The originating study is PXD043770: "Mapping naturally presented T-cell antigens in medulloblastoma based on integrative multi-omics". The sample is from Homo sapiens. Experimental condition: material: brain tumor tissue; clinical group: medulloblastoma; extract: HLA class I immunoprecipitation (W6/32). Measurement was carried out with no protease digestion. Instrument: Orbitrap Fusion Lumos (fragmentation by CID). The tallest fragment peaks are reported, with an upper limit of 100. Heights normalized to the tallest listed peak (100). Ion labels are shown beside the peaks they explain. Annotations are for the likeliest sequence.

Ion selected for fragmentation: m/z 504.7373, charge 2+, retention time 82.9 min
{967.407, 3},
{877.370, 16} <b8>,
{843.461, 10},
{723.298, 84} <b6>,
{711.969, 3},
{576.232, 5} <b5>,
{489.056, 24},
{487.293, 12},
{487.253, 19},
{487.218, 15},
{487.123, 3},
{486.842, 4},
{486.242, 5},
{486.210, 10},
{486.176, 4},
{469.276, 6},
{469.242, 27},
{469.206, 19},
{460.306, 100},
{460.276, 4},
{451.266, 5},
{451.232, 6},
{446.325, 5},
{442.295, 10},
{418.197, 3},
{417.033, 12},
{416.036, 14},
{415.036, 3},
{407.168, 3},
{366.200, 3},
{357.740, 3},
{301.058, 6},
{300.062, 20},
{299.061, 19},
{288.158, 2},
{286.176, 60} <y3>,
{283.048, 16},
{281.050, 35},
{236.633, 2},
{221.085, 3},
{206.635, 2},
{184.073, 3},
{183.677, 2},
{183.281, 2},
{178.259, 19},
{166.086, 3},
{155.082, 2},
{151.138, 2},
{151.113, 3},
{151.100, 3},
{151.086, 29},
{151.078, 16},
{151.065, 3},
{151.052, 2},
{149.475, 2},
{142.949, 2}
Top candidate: FPDTDFPGL
Assignment confidence: 80%
Alternative assignments: another sequence or form 20%
Observed mass: 1007.460 Da